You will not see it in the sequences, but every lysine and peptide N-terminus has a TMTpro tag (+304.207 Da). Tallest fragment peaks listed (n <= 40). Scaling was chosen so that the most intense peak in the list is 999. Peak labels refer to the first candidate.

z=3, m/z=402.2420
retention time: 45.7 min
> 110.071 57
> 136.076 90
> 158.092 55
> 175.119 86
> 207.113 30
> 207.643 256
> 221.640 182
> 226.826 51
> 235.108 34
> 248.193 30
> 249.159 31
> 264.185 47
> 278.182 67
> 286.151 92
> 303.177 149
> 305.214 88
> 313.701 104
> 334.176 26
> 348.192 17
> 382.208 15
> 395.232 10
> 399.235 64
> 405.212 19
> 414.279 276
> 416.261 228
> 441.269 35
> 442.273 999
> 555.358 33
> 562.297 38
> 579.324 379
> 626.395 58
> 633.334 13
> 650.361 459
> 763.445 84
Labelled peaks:
110.071,immonium H
136.076,immonium Y
158.092,y1-17
175.119,y1
207.113,internal-AY-28
221.640,b1^2
235.108,internal-AY
278.182,b2^2
286.151,y3-17
303.177,y3
305.214,whole tag
313.701,b3^2
334.176,internal-YLG
348.192,internal-IAY
395.232,b4^2
399.235,y4-17
405.212,internal-AYLG
414.279,a1
416.261,y4
442.273,b1
555.358,b2
562.297,y5-17
579.324,y5
626.395,b3
633.334,y6-17
650.361,y6
763.445,y7
Potential peptides:
1. HIAYLGAR (very strong, 99%)
Modifications: only the fixed ones
Formula: C49[13C]7H90N14[15N]2O13
Share of listed intensity explained: 89%
Backbone bonds with an ion: 6 of 7
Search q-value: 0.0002

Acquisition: Protease for the digest: trypsin. Acquired on Orbitrap Fusion Lumos.